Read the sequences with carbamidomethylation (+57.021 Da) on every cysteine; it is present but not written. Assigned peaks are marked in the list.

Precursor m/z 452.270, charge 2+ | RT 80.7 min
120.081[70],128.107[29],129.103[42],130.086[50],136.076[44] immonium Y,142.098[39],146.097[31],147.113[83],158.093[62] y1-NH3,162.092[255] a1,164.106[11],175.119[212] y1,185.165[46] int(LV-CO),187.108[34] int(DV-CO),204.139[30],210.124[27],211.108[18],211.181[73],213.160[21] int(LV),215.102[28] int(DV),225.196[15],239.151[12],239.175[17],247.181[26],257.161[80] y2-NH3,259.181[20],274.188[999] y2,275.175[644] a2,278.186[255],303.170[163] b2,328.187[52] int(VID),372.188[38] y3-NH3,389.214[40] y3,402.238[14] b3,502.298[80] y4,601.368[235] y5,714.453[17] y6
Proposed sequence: [Delta:H(2)C(2)]-YLVIDVR
Chance of being right: 90%
PTMs: an acetaldehyde adduct on the N-terminus
Species: Treponema denticola
Order not fixed by the main ion series: none

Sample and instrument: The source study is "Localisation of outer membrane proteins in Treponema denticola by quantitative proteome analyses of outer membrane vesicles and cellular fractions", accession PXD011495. Species of origin: Treponema denticola ATCC 35405. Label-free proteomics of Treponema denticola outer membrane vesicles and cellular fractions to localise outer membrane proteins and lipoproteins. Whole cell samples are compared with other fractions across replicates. The sample: strain: ATCC 35405. Digestion: trypsin. Which instrument and fragmentation? Q Exactive and HCD.